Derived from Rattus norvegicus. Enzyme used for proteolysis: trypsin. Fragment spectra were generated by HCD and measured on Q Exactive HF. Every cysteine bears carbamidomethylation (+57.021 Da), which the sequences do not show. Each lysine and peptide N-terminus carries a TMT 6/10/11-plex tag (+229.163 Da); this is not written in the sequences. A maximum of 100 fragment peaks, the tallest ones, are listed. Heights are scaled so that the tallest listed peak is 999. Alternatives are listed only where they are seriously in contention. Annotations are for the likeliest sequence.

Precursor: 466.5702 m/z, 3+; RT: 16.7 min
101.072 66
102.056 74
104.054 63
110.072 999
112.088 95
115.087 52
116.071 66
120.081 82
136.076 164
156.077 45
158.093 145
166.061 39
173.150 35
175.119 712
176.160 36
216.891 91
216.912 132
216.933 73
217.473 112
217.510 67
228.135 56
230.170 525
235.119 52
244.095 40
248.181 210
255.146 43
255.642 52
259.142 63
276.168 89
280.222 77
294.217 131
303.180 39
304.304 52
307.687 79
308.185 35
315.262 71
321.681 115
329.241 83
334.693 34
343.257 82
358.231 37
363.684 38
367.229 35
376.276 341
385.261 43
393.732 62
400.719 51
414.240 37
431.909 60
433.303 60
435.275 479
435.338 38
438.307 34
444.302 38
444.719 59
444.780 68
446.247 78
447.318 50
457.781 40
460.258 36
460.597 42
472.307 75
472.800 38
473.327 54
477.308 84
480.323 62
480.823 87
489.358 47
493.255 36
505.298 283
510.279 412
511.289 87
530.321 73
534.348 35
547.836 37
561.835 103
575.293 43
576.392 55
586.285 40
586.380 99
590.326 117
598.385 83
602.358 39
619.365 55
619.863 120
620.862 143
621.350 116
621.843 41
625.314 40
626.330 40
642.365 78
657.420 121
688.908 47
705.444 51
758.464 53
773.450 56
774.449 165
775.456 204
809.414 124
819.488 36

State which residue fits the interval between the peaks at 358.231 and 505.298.
Taking the difference yields 147.067, in agreement with phenylalanine (F), residue mass 147.068.

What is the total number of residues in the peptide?
It has 10 residues.

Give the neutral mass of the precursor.
By the relation M = (m/z − 1.00728) × 3, M is 1396.689 Da.

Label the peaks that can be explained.
m/z 104.054: immonium M
m/z 110.072: immonium H
m/z 112.088: immonium R-NH3
m/z 120.081: immonium F
m/z 158.093: y1-NH3
m/z 175.119: y1
m/z 230.170: intact tag
m/z 255.642: y4²⁺
m/z 259.142: y2-NH3
m/z 276.168: y2
m/z 321.681: b4²⁺
m/z 358.231: b2
m/z 444.719: b6²⁺
m/z 477.308: a3
m/z 493.255: y4-NH3
m/z 505.298: b3
m/z 510.279: y4
m/z 625.314: y5
m/z 642.365: b4

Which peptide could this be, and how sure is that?
AGFHMDPHTR (0.99)

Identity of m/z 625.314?
Peak at m/z 625.314, assigned y5: the last 5 residues (DPHTR), charge 1+.